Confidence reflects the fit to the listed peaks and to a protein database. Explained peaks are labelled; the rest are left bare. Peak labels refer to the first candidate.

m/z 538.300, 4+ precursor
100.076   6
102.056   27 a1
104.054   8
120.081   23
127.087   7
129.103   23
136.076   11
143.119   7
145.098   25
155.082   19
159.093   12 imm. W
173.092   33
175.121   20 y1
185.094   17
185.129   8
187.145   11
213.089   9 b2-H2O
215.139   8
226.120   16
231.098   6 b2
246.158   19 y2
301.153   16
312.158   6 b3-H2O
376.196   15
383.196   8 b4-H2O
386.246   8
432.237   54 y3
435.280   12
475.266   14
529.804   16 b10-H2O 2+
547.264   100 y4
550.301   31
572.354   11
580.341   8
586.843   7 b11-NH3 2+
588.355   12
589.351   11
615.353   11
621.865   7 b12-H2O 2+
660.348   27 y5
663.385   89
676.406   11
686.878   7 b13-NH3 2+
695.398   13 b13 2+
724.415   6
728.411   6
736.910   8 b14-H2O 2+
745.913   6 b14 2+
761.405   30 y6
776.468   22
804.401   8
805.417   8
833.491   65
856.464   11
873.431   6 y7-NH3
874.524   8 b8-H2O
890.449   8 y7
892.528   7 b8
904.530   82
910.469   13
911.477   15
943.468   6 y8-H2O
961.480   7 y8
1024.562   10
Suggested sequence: ETVALHKIPSIAETLDWAR 0.99
Modifications: none; Molecular formula: C97H156N26O29; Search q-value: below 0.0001; Protein's organism: Acididesulfobacillus acetoxydans; Measured neutral mass: 2149.171 Da; Order taken from the database: E1-T2, V3-I8, P9-I11
Likely interfering peptide: ATAGIIDFIR, charge 2, m/z 538.81; its peaks: b2 173.09, b4 301.15, y4 550.30, y5 663.39, y6 776.47, y7 833.49, y8 904.53

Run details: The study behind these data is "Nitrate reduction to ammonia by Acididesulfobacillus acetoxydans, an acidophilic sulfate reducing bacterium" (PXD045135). The biological material was derived from Acididesulfobacillus acetoxydans. Sample details: strain: DSM 29876; material: cells; medium: anoxic basal medium with glycerol and yeast extract; time: mid-exponential phase; treatment: nitrate as electron acceptor (20 mM nitrate). Proteolysis: trypsin. Spectra from Orbitrap Exploris 480, fragmentation method HCD.